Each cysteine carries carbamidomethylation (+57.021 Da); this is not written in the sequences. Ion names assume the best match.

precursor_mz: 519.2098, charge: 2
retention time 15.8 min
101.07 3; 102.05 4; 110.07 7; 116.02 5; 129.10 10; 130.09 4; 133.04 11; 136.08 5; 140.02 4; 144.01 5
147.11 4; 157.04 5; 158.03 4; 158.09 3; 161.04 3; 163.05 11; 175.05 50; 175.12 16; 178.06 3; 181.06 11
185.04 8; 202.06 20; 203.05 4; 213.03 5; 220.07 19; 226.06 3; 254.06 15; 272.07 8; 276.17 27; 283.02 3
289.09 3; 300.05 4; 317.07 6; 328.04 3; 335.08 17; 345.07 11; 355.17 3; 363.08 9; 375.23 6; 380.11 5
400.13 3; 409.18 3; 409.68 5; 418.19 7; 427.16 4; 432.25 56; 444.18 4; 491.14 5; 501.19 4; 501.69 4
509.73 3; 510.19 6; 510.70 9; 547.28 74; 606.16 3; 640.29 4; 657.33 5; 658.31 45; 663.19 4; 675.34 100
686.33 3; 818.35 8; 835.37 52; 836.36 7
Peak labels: 175.12 = y1 +R, 276.17 = y2 +T, 375.23 = y3 +V, 432.25 = y4 +G, 547.28 = y5 +D, 675.34 = y6 +Q, 835.37 = y7 +C, 418.19 = y7^2, 203.05 = b1 +(+42.01)-C, 363.08 = b2 +C, 491.14 = b3 +Q, 606.16 = b4 +D, 158.09 = y1-NH3, 657.33 = y6-H2O, 658.31 = y6-NH3, 818.35 = y7-NH3, 409.18 = y7-H2O^2, 409.68 = y7-NH3^2, 345.07 = b2-H2O, 175.05 = a1, 335.08 = a2, 510.70 = precursor-NH3^2, 289.09 = internal CQ, 101.07 = immonium Q, 133.04 = immonium C(cam)
Top hit: (+42.01)-CCQDGVTR
P(correct): 0.99
PTMs: acetylation on the N-terminus
Error: -1.5 ppm
Bonds covered: 7 of 7
Precursor neutral mass: 1036.405 Da

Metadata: Taxonomy: Homo sapiens. Cleaved with trypsin. Fragmentation technique: HCD.